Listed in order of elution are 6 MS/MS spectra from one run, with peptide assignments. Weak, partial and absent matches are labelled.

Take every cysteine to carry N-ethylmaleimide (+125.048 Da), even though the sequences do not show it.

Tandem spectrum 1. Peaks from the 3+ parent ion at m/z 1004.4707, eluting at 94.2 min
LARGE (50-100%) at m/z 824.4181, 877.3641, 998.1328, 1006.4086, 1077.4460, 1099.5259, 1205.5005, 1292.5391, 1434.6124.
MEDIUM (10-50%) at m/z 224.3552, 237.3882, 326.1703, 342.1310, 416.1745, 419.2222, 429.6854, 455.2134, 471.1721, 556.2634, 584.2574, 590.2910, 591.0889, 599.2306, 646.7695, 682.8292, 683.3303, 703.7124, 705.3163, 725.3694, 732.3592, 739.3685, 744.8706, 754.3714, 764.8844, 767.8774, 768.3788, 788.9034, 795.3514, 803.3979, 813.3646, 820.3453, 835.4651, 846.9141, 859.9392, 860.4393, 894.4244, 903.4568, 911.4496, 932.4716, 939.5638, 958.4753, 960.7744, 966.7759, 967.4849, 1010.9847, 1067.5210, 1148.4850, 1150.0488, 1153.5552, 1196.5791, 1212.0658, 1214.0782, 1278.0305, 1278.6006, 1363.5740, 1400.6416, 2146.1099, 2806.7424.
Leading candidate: IPDEEGATPSRAPGVVAASGAAEGDDGGGGSGAK selected as M+1 - 99%
Chemical formula: C122H196N38O51; Calculated monoisotopic mass: 3009.3912 Da; Cleavages seen: 20 of 33
Labelled peaks: y5 at 419.2222, y8 at 590.2910, y9 at 705.3163, y10 at 820.3453, y11 at 877.3641, y12 at 1006.4086, y13 at 1077.4460, y14 at 1148.4850, y15 at 1205.5005, y16 at 1292.5391, y16^2+ at 646.7695, y17 at 1363.5740, y18 at 1434.6124, y26^2+ at 1099.5259, y27^2+ at 1150.0488, y29^2+ at 1214.0782, y30^2+ at 1278.6006, y32^2+ at 1400.6416, b3 at 326.1703, b4 at 455.2134, b5 at 584.2574, b8 at 813.3646, b11 at 1153.5552, b15^2+ at 739.3685, b16^2+ at 788.9034, b17^2+ at 824.4181, b18^2+ at 859.9392, b19^2+ at 903.4568, b21^2+ at 967.4849, b23^2+ at 1067.5210, b8-H2O at 795.3514, b21-H2O^2+ at 958.4753, a5 at 556.2634, p-H2O^3+ at 998.1328, int PDE at 342.1310, int PDEE at 471.1721, int PDEEGA at 599.2306, b18^2+ isotope at 860.4393

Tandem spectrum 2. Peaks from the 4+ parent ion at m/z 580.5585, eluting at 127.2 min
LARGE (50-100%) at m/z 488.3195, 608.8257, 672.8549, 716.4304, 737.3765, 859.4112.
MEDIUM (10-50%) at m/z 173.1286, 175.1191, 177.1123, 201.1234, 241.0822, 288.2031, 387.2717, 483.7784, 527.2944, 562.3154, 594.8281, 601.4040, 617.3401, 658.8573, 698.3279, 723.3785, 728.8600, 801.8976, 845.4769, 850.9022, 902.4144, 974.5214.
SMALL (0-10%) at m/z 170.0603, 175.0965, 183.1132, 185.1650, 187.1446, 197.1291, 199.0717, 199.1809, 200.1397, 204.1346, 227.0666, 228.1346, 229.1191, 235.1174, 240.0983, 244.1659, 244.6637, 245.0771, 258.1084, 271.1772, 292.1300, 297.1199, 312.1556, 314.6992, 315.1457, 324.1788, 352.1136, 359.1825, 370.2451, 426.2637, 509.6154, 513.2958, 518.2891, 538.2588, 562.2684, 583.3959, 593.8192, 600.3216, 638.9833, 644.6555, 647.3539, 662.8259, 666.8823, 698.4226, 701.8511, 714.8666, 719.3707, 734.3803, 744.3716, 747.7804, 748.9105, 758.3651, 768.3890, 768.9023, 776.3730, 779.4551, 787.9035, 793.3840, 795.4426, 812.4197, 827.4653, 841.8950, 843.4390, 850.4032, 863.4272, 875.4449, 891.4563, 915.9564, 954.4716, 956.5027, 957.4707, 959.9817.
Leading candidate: SRLQRPLDSYQEEDLTVLR selected as M+1 - 99%
Chemical formula: C99H164N30O34; Calculated monoisotopic mass: 2317.2026 Da; Cleavages seen: 12 of 18
Labelled peaks: y1 at 175.1191, y2 at 288.2031, y3 at 387.2717, y4 at 488.3195, y4^2+ at 244.6637, y5 at 601.4040, y6 at 716.4304, y7 at 845.4769, y8 at 974.5214, b7^2+ at 426.2637, b8^2+ at 483.7784, b9^2+ at 527.2944, b10^2+ at 608.8257, b11^2+ at 672.8549, b12^2+ at 737.3765, b13^2+ at 801.8976, b14^2+ at 859.4112, b15^2+ at 915.9564, b16^3+ at 644.6555, y2-NH3 at 271.1772, y3-NH3 at 370.2451, y5-H2O at 583.3959, y6-H2O at 698.4226, y7-H2O at 827.4653, y8-H2O at 956.5027, b9-H2O^2+ at 518.2891, b12-NH3^2+ at 728.8600, b13-NH3^2+ at 793.3840, b14-H2O^2+ at 850.4032, b14-NH3^2+ at 850.9022, int TV-CO at 173.1286, int TV-H2O at 183.1132, int TV at 201.1234, int ED-H2O at 227.0666, int LD at 229.1191, int QE-H2O at 240.0983, int ED at 245.0771, int QE at 258.1084, int YQ at 292.1300

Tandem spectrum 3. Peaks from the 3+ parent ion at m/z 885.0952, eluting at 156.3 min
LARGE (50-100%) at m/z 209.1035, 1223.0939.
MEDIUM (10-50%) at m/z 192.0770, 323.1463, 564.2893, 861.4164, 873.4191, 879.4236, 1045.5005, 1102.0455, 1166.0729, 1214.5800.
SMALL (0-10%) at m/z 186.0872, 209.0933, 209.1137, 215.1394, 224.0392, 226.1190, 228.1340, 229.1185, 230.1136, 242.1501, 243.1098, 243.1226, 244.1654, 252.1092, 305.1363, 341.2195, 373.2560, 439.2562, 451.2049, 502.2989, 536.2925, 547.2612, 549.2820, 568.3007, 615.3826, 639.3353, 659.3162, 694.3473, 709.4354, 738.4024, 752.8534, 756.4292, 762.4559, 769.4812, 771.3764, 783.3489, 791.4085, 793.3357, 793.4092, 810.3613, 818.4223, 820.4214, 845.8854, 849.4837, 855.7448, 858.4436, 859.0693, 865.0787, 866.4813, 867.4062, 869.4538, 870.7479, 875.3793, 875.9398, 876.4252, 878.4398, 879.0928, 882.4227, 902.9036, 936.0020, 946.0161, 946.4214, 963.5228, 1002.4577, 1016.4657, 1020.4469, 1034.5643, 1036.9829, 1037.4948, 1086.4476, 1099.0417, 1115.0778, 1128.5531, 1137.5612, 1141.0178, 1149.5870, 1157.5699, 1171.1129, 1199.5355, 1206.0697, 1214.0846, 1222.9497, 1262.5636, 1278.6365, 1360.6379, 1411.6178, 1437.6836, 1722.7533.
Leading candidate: AHNGALPRPW[Dioxidation]NEEDANSFLEVVR - 80%; alternatively anything else - 20%
Labelled peaks: y3 at 373.2560, y4 at 502.2989, y5 at 615.3826, y6 at 762.4559, y7 at 849.4837, y8 at 963.5228, y9 at 1034.5643, y10 at 1149.5870, y11 at 1278.6365, y17^2+ at 1045.5005, y18^2+ at 1102.0455, y19^2+ at 1137.5612, y20^2+ at 1166.0729, y21^2+ at 1223.0939, y22^3+ at 861.4164, b2 at 209.1035, b3 at 323.1463, b5 at 451.2049, b6 at 564.2893, b13^2+ at 752.8534, b14^2+ at 810.3613, b15^2+ at 845.8854, b16^2+ at 902.9036, b17^2+ at 946.4214, b20^2+ at 1141.0178, y14-NH3 at 1722.7533, y17-NH3^2+ at 1036.9829, y19-H2O^2+ at 1128.5531, y20-NH3^2+ at 1157.5699, y21-H2O^2+ at 1214.0846, y21-NH3^2+ at 1214.5800, b3-H2O at 305.1363, b6-NH3 at 547.2612, a6 at 536.2925, p-H2O^3+ at 879.0928, p-NH3^3+ at 879.4236, int AN at 186.0872, int EV at 229.1185, int GAL at 242.1501, int NGA at 243.1098, int HN at 252.1092

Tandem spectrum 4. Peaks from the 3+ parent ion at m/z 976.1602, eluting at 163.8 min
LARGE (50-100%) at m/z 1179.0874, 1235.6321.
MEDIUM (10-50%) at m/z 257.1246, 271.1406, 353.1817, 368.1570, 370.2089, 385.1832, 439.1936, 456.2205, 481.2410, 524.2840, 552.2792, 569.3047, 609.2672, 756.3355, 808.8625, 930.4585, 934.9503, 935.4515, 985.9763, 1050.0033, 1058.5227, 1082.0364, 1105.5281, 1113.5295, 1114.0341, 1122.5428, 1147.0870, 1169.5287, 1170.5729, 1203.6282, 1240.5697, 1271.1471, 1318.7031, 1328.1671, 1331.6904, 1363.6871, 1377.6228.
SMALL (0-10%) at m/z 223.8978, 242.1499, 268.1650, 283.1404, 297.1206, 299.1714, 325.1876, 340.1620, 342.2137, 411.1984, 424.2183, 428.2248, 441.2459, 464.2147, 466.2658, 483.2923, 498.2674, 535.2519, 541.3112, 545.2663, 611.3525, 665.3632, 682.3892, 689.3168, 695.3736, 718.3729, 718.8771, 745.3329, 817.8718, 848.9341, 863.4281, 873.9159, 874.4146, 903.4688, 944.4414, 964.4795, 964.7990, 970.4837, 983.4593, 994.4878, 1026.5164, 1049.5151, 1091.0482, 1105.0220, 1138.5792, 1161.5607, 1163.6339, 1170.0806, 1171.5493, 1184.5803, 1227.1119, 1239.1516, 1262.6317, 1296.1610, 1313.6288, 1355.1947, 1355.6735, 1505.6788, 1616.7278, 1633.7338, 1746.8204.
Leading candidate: AQANAIIQQQLLQQHAGENLFGGNM[Oxidation]SK selected as M+1 - 99%
Chemical formula: C124H201N39O41S; Calculated monoisotopic mass: 2924.4563 Da; Cleavages seen: 18 of 26
Labelled peaks: y6 at 609.2672, y7 at 756.3355, y9 at 983.4593, y11 at 1169.5287, y12 at 1240.5697, y13 at 1377.6228, y13^2+ at 689.3168, y14 at 1505.6788, y15 at 1633.7338, y16 at 1746.8204, y16^2+ at 873.9159, y17^2+ at 930.4585, y18^2+ at 994.4878, y19^2+ at 1058.5227, y20^2+ at 1122.5428, y21^2+ at 1179.0874, y22^2+ at 1235.6321, y23^2+ at 1271.1471, y24^2+ at 1328.1671, y25^2+ at 1363.6871, b3 at 271.1406, b4 at 385.1832, b5 at 456.2205, b6 at 569.3047, b7 at 682.3892, y6-CH4SO at 545.2663, y11-CH4SO at 1105.5281, y13-CH4SO at 1313.6288, y15-NH3 at 1616.7278, y15-NH3^2+ at 808.8625, y18-NH3^2+ at 985.9763, y19-CH4SO^2+ at 1026.5164, y19-H2O^2+ at 1049.5151, y19-NH3^2+ at 1050.0033, y20-NH3^2+ at 1114.0341, y21-CH4SO^2+ at 1147.0870, y21-H2O^2+ at 1170.0806, y21-NH3^2+ at 1170.5729, y22-CH4SO^2+ at 1203.6282, y22-NH3^2+ at 1227.1119, y23-CH4SO^2+ at 1239.1516, y23-NH3^2+ at 1262.6317, y25-CH4SO^2+ at 1331.6904, b4-NH3 at 368.1570, b5-NH3 at 439.1936, b6-NH3 at 552.2792, b7-NH3 at 665.3632, a5 at 428.2248, a6 at 541.3112, int IQ at 242.1499, int QQ at 257.1246, int NAI at 299.1714, int IQQ at 370.2089, int IIQQ at 483.2923, int IQQQ at 498.2674, y16^2+ isotope at 874.4146

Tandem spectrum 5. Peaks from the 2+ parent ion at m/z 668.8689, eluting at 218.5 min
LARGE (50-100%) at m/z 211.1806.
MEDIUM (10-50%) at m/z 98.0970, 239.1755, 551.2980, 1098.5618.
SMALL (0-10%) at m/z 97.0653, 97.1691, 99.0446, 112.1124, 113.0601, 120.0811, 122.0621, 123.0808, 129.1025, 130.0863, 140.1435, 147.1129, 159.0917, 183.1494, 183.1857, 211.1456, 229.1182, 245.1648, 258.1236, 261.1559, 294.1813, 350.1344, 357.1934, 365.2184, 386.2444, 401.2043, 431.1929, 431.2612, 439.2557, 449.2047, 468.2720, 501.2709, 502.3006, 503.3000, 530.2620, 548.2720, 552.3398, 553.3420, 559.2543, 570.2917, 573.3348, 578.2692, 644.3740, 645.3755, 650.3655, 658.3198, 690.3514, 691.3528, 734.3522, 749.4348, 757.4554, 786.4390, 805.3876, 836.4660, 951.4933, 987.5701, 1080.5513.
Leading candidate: [Delta:H(2)C(2)]-LVFDSVVWAFK - 75%; alternatively anything else - 25%
Labelled peaks: y1 at 147.1129, y2 at 294.1813, y3 at 365.2184, y4 at 551.2980, y5 at 650.3655, y6 at 749.4348, y7 at 836.4660, y8 at 951.4933, y9 at 1098.5618, b2 at 239.1755, b3 at 386.2444, b4 at 501.2709, b7 at 786.4390, y1-H2O at 129.1025, y1-NH3 at 130.0863, y9-H2O at 1080.5513, b5-H2O at 570.2917, a1 at 112.1124, a2 at 211.1806, int WA at 258.1236, int FDS at 350.1344, int VWA at 357.1934, int DSVV at 401.2043, int VFDS at 449.2047, immonium F at 120.0811, immonium W at 159.0917

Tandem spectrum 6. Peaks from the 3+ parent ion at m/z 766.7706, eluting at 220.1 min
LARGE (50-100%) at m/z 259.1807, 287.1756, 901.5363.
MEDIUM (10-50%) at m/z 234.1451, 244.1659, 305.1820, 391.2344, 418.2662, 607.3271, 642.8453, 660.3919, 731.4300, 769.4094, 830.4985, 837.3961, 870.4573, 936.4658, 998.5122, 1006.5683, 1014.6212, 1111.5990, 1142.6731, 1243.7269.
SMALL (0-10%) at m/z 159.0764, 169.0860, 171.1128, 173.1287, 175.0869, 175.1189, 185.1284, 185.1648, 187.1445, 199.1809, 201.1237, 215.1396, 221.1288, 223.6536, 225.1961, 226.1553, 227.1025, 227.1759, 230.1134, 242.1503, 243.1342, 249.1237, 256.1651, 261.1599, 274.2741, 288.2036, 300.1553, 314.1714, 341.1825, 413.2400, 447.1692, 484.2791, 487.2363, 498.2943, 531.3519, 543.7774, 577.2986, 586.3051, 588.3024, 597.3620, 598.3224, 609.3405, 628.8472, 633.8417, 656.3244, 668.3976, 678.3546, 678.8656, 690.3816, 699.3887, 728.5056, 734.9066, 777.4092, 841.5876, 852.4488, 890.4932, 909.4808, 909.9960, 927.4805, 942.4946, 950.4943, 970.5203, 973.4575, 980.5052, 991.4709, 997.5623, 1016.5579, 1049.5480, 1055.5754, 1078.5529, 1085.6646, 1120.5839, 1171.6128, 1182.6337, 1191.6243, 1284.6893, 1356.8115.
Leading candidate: [Delta:H(2)C(2)]-LFPDKDSLLTGALAVAELIASK - 80%; alternatively anything else - 20%
Labelled peaks: y2 at 234.1451, y3 at 305.1820, y4 at 418.2662, y5 at 531.3519, y6 at 660.3919, y7 at 731.4300, y8 at 830.4985, y9 at 901.5363, y10 at 1014.6212, y11 at 1085.6646, y12 at 1142.6731, y13 at 1243.7269, y14 at 1356.8115, y20^2+ at 1006.5683, b2 at 287.1756, b8 at 942.4946, b9 at 1055.5754, b11^2+ at 607.3271, b12 at 1284.6893, b12^2+ at 642.8453, b13^2+ at 699.3887, b14^2+ at 734.9066, b19^2+ at 997.5623, y4-NH3^2+ at 201.1237, b5-H2O at 609.3405, b11-H2O^2+ at 598.3224, b12-H2O^2+ at 633.8417, b13-H2O^2+ at 690.3816, a2 at 259.1807, int TG at 159.0764, int AV at 171.1128, int AL at 185.1284, int LT-CO at 187.1445, int LL-CO at 199.1809, int LT at 215.1396, int LL at 227.1759, int TGA at 230.1134, int GAL at 242.1503, int EL at 243.1342, int ALA at 256.1651, int VAE at 300.1553, int AEL at 314.1714, int PDK at 341.1825, int VAEL at 413.2400, int PDKDSL at 656.3244

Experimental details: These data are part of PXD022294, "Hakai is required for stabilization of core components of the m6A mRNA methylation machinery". organism=Drosophila melanogaster. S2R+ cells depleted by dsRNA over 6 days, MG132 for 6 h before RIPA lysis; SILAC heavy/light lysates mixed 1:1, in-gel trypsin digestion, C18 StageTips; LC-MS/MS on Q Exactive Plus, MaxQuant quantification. Sample details: strain: S2R+; material: cells; genotype: control knockdown (lacZ dsRNA). Digestion protease: trypsin. Mass spectrometer Q Exactive Plus, fragmentation HCD.